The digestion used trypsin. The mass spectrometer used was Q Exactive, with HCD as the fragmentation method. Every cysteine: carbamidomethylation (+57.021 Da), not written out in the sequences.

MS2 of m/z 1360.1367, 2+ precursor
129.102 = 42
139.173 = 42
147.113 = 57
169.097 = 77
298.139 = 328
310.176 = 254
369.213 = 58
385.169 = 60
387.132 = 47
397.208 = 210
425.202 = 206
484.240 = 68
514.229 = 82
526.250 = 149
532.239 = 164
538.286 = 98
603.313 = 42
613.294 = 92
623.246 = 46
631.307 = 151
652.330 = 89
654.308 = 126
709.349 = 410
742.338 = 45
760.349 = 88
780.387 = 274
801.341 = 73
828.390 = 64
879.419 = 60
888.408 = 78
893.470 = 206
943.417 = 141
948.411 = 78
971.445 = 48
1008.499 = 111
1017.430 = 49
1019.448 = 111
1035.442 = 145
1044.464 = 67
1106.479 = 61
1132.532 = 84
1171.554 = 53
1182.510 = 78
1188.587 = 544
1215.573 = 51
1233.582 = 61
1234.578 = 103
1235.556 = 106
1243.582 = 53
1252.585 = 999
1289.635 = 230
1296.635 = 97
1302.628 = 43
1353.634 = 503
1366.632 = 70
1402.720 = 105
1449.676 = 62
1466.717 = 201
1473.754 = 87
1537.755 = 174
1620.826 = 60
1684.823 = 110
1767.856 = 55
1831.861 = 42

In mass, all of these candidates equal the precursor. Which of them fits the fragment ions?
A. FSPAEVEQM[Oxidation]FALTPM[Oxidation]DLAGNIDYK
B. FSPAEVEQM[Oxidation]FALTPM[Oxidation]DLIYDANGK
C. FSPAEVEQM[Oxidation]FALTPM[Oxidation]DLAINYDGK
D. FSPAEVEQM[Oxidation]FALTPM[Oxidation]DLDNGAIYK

Which one? A, FSPAEVEQM[Oxidation]FALTPM[Oxidation]DLAGNIDYK. The number of matched b and y ions is 22 for A, 17 for B, 18 for C and 18 for D.

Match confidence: 99%
Labelled peaks:
y1-H2O+ 129.102
y1+ 147.113
internal PA 169.097
internal PAE 298.139
y2+ 310.176
internal SPAE 385.169
internal PAEV 397.208
y3+ 425.202
b5-H2O+ 514.229
internal PAEVE 526.250
b5+ 532.239
y4+ 538.286
a6+ 603.313
b6-H2O+ 613.294
b6+ 631.307
y5+ 652.330
internal PAEVEQ 654.308
y6+ 709.349
b7-H2O+ 742.338
b7+ 760.349
y7+ 780.387
b8+ 888.408
y8+ 893.470
b9-CH4SO+ 971.445
y9+ 1008.499
b9-H2O+ 1017.430
b9+ 1035.442
b10+ 1182.510
y11-CH4SO+ 1188.587
y11-H2O+ 1234.578
y11+ 1252.585
y12-CH4SO+ 1289.635
b12-CH4SO+ 1302.628
y12+ 1353.634
b12+ 1366.632
y13-CH4SO+ 1402.720
b13-H2O+ 1449.676
y13+ 1466.717
y14-CH4SO+ 1473.754
y14+ 1537.755
y15-CH4SO+ 1620.826
y15+ 1684.823
y16-CH4SO+ 1767.856
y16+ 1831.861